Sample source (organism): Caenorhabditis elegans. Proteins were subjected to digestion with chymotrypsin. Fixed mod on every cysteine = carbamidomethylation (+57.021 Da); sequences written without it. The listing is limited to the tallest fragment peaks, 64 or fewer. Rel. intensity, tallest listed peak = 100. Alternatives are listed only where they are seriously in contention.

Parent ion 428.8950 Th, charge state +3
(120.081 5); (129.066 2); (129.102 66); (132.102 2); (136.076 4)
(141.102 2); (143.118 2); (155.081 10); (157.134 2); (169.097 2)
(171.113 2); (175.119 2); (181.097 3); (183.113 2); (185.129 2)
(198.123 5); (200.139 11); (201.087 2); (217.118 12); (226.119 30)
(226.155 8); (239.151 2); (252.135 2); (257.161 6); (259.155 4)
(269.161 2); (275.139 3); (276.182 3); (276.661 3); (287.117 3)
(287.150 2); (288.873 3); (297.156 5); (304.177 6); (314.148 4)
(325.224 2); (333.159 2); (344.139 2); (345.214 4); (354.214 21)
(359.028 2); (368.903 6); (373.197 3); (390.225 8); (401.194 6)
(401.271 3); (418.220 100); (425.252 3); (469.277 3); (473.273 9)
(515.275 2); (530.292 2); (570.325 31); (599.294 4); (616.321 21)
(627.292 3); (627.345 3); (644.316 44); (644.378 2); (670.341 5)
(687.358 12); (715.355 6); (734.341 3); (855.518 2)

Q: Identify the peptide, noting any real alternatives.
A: RFNPEAPGAKPT
Assignment confidence: near certain
Other candidates: none found

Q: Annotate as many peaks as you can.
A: 418.22 b3+ | 644.32 b5+ | 570.33 y6+ | 226.12 int(APG) | 354.21 int(PGAK) | 616.32 a5+ | 687.36 a6+ | 217.12 y2+ | 200.14 int(AK) | 155.08 int(PG) | 473.27 y5+ | 390.23 a3+ | 226.16 int(KP) | 715.36 b6+ | 304.18 b2+ | 401.19 b3-NH3+ | 257.16 int(GAK) | 297.16 int(APGA) | 120.08 imm(F) | 314.15 b5-NH3++ | 345.21 y3+ | 627.29 b5-NH3+ | 276.66 y6-H2O++ | 276.18 a2+ | 141.10 int(AP-CO) | 201.09 int(EA) | 129.07 int(GA) | 515.28 b4+ | 287.15 b2-NH3+ | 169.10 int(AP)

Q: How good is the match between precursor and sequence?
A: Expected m/z 428.8947; deviation +0.7 ppm.

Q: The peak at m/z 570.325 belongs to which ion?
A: The identity of the m/z 570.325 peak is y6+: the last 6 residues (PGAKPT), charge 1+.

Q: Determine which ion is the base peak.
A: The peak at m/z 418.220 is the ion b3+, which here means the first 3 residues (RFN), charge 1+.